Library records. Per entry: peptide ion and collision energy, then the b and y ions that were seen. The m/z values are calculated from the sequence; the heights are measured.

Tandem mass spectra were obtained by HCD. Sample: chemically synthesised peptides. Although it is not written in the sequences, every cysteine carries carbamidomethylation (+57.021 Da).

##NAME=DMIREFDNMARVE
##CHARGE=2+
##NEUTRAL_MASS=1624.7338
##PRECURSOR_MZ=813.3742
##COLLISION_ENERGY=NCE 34
mass	Relative intensity [%]	ion
148.060	53	y1
247.075	47	b2
247.129	15	y2
360.159	10	b3
403.230	8	y3
454.203	8	b7^2
474.267	11	y4
516.260	10	b4
605.308	12	y5
645.302	11	b5
690.313	56	b11^2
719.350	100	y6
739.848	12	b12^2
755.861	89	y12^2
792.371	22	b6
//

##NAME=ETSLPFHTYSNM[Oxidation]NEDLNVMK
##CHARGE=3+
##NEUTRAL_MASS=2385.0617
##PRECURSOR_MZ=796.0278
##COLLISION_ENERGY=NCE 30
mass	Relative intensity [%]	ion
147.113	51	y1
231.098	37	b2
278.153	65	y2
318.130	22	b3
377.222	27	y3
457.224	23	b8^2
491.265	35	y4
604.349	36	y5
719.376	46	y6
848.418	50	y7
856.374	30	y14^2
913.441	94	b8
962.461	43	y8
978.435	100	y16^2
1078.493	13	y18^2
1109.497	9	y9
1310.572	23	y11
1473.635	9	y12
//

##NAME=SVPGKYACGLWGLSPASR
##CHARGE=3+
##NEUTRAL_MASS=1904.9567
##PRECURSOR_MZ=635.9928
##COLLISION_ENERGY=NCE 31
mass	Relative intensity [%]	ion
175.119	10	y1
187.108	19	b2
215.624	7	y4^2
259.140	6	y5^2
333.188	2	y3
430.241	43	y4
437.233	5	y8^2
517.273	62	y5
602.301	2	y11^2
630.357	25	y6
687.378	100	y7
783.398	3	y14^2
811.909	5	y15^2
860.435	47	y16^2
873.458	50	y8
920.429	4	b9
1033.514	10	b10
1043.563	8	y10
1203.594	8	y11
1274.631	7	y12
//

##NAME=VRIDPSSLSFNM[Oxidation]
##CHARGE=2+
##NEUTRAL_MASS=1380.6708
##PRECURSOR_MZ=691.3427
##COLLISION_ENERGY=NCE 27
mass	Relative intensity [%]	ion
166.053	57	y1
256.177	5	b2
280.096	100	y2
369.261	4	b3
378.206	1	b7^2
427.165	31	y3
434.748	4	b8^2
478.264	13	b9^2
484.288	58	b4
514.197	30	y4
551.798	1	b10^2
581.341	4	b5
608.820	4	b11^2
627.281	7	y5
668.373	16	b6
714.313	3	y6
755.405	24	b7
801.345	1	y7
868.489	87	b8
898.398	15	y8
955.521	66	b9
1013.424	1	y9
1102.589	75	b10
1216.632	40	b11
//

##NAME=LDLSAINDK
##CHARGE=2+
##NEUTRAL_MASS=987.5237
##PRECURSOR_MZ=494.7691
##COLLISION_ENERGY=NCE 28
mass	Relative intensity [%]	ion
147.113	19	y1
229.118	72	b2
342.202	10	b3
376.183	20	y3
380.714	14	y7^2
489.267	21	y4
500.271	6	b5
560.304	41	y5
647.336	100	y6
760.420	100	y7
875.447	57	y8
//

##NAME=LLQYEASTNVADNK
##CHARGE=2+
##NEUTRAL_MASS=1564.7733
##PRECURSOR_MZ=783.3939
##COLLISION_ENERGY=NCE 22
mass	Relative intensity [%]	ion
147.113	6	y1
227.175	25	b2
261.156	10	y2
355.234	64	b3
376.183	24	y3
447.220	49	y4
518.297	17	b4
546.288	8	y5
647.340	35	b5
660.331	17	y6
670.310	100	y12^2
718.377	25	b6
726.852	5	y13^2
761.379	25	y7
805.409	6	b7
848.411	61	y8
919.448	82	y9
1048.491	62	y10
1119.568	26	b10
1190.605	8	b11
1211.554	81	y11
1339.612	19	y12
//

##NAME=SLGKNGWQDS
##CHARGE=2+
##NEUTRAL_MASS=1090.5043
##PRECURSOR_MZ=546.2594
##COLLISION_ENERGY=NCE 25
mass	Relative intensity [%]	ion
106.050	8	y1
201.123	100	b2
221.077	49	y2
258.145	4	b3
349.135	11	y3
386.240	4	b4
446.201	40	y8^2
535.215	4	y4
891.396	82	y8
//

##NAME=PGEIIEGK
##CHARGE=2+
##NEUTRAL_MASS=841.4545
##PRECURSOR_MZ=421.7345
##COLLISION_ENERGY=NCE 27
mass	Relative intensity [%]	ion
147.113	23	y1
155.081	26	b2
204.134	43	y2
284.124	30	b3
333.177	14	y3
397.208	25	b4
446.261	22	y4
510.292	8	b5
559.345	15	y5
639.335	9	b6
688.388	21	y6
745.409	100	y7
//

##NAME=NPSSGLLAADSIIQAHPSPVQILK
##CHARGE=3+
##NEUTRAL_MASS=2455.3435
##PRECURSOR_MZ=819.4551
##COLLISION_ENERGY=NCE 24
mass	Relative intensity [%]	ion
147.113	3	y1
212.103	27	b2
260.197	4	y2
299.135	7	b3
373.281	2	y3
386.167	7	b4
443.188	6	b5
501.340	1	y4
509.806	3	y9^2
545.324	2	y10^2
556.273	22	b6
609.354	1	y11^2
665.896	4	y12^2
669.357	22	b7
697.461	2	y6
722.438	1	y13^2
740.394	13	b8
765.954	12	y14^2
784.493	1	y7
788.410	6	b16^2
811.431	6	b9
823.467	26	y15^2
858.986	56	y16^2
881.545	24	y8
894.504	100	y17^2
926.458	2	b10
951.046	74	y18^2
978.513	1	b20^2
1007.588	13	y19^2
1013.490	1	b11
1018.604	6	y9
1036.099	40	y20^2
1042.542	2	b21^2
1079.615	33	y21^2
1089.641	3	y10
1099.084	1	b22^2
1123.131	16	y22^2
1126.574	1	b12
1155.626	1	b23^2
1217.700	2	y11
1239.658	1	b13
1330.784	2	y12
1438.754	1	b15
1530.900	1	y14
//

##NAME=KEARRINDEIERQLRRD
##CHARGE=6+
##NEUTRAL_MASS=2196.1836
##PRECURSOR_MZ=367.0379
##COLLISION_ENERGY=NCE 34
mass	Relative intensity [%]	ion
134.045	100	y1
223.627	2	y3^2
280.169	7	y4^2
281.835	23	y6^3
290.146	25	y2
324.849	31	y7^3
328.518	2	b8^3
344.198	14	y5^2
362.544	67	y8^3
371.532	62	b9^3
377.738	4	b6^2
405.558	76	y9^3
409.226	17	b10^3
422.249	4	y6^2
443.901	28	y10^3
481.915	26	y11^3
519.609	4	y12^3
543.312	3	y8^2
556.794	40	b9^2
613.336	14	b10^2
//

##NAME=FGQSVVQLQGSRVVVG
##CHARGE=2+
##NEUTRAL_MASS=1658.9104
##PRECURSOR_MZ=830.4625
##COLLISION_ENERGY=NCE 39
mass	Relative intensity [%]	ion
175.108	8	y2
205.097	30	b2
333.156	46	b3
401.233	4	y8^2
420.188	16	b4
529.346	9	y5
616.378	12	y6
673.399	47	y7
801.458	46	y8
914.542	51	y9
1042.600	71	y10
1141.669	100	y11
1240.737	21	y12
1327.769	36	y13
//

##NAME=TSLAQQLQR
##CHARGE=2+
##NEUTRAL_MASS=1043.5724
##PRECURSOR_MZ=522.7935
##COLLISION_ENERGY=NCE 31
mass	Relative intensity [%]	ion
175.119	16	y1
189.087	23	b2
302.171	11	b3
303.178	13	y2
336.693	5	y5^2
372.212	3	y6^2
373.208	6	b4
416.262	16	y3
428.754	7	y7^2
501.267	1	b5
544.320	34	y4
629.325	1	b6
672.379	62	y5
743.416	100	y6
856.500	42	y7
943.532	7	y8
//